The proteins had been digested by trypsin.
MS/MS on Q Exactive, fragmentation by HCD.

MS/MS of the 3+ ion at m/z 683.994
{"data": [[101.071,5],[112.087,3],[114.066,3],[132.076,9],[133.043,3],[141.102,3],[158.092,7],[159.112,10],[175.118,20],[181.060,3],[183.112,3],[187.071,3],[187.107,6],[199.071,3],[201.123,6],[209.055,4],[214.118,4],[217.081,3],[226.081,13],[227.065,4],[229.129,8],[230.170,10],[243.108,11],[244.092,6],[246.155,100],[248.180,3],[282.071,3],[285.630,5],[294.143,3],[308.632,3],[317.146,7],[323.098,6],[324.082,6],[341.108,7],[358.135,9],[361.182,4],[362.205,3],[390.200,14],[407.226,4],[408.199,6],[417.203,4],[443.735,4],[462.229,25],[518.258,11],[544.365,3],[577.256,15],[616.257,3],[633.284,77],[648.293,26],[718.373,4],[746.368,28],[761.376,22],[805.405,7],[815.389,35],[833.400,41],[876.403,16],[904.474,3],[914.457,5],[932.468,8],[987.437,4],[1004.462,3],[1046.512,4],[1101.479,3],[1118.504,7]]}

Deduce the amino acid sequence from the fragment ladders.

For the precursor at m/z 683.994 in charge state 3+, the neutral mass is 2048.960 Da.

In the y series, reading runs from the C-terminus and begins at water plus a proton (19.018):
y1 175.118: +156.100 = R
y2 246.155: +71.037 = A
y3 361.182: +115.027 = D
y4 462.229: +101.047 = T
y5 577.256: +115.027 = D
y6 648.293: +71.037 = A
y7 761.376: +113.083 = L/I
y8 876.403: +115.027 = D
y9 1004.462: +128.059 = Q
y10 1118.504: +114.042 = N
Subtract the last y ion from the whole peptide (MH+): 931.46 = a stretch of undetermined residues

From a start of one proton (1.007), the b ions read from the N-terminal end:
b1 390.200: +389.193 = C(+57.02) with the terminal +229.16
b2 518.258: +128.058 = Q
b3 633.284: +115.026 = D
b4 746.368: +113.084 = L/I
b5 833.400: +87.032 = S
b6 932.468: +99.068 = V
b7 1046.512: +114.044 = N

It matches (tmt)-C(cam)QDLSVNQDLADTDAR, which is 2048.964 Da by calculation. The masses do not tell L from I, so that choice is not read from the ladders.

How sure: 0.99
What each peak is:
175.118 → y1 +R
246.155 → y2 +A
361.182 → y3 +D
462.229 → y4 +T
577.256 → y5 +D
648.293 → y6 +A
761.376 → y7 +L
876.403 → y8 +D
1004.462 → y9 +Q
1118.504 → y10 +N
390.200 → b1 +(tmt)-C(cam)
518.258 → b2 +Q
633.284 → b3 +D
746.368 → b4 +L
833.400 → b5 +S
932.468 → b6 +V
1046.512 → b7 +N
158.092 → y1-NH3
229.129 → y2-NH3
987.437 → y9-NH3
1101.479 → y10-NH3
616.257 → b3-NH3
815.389 → b5-H2O
914.457 → b6-H2O
362.205 → a1
718.373 → a4
805.405 → a5
904.474 → a6
159.112 → int. SV-CO
183.112 → int. LS-H2O
187.071 → int. AD
187.107 → int. SV
199.071 → int. DT-H2O
201.123 → int. LS
214.118 → int. VN
217.081 → int. DT
243.108 → int. NQ
244.092 → int. QD
358.135 → int. NQD
101.071 → imm(Q)
112.087 → imm(R-NH3)
133.043 → imm(C(cam))
230.170 → tag ion